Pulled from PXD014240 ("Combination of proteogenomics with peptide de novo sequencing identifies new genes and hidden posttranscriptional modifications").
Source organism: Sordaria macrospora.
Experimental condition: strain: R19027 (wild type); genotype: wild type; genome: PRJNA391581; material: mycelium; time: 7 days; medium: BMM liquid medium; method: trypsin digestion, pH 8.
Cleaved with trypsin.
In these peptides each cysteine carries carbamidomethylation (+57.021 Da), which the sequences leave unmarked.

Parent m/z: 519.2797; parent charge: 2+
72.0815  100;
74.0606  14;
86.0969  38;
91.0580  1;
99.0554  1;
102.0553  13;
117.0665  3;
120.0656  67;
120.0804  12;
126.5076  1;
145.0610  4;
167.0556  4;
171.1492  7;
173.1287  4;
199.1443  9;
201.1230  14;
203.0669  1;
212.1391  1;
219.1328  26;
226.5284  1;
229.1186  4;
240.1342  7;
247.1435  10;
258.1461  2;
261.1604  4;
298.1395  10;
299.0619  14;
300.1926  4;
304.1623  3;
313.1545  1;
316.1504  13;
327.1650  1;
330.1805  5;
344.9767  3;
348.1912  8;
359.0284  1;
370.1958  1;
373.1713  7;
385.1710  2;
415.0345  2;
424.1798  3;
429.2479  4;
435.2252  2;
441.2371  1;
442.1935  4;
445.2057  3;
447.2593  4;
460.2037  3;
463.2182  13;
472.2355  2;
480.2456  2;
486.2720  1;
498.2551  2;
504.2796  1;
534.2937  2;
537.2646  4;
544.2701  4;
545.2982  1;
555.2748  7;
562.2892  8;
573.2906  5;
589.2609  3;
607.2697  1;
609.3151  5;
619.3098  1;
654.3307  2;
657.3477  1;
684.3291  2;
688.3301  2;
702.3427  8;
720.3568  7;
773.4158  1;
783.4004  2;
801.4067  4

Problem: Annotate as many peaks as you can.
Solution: y1 = 120.07, y2 = 219.13, b2 = 145.06, b3 = 258.15, b4 = 373.17, b5 = 460.20, b6 = 573.29, b7 = 720.36, y1-H2O = 102.06, y2-H2O = 201.12, y3-H2O = 300.19, y4-H2O = 447.26, b3-H2O = 240.13, b5-H2O = 442.19, b6-H2O = 555.27, b7-H2O = 702.34, b8-H2O = 801.41, a2 = 117.07, internal-VV-CO = 171.15, internal-VV = 199.14, internal-DS = 203.07, internal-ID = 229.12, internal-FV = 247.14, internal-LF = 261.16, internal-SID-H2O = 298.14, internal-SID = 316.15, internal-SLF-H2O = 330.18, internal-SLF = 348.19, internal-DSLF = 463.22, Imm-V = 72.08, Imm-T = 74.06, Imm-L/I = 86.10, Imm-F = 120.08

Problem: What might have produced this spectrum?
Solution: GSIDSLFVVT
Reliability: very strong
Alternative assignments: n/a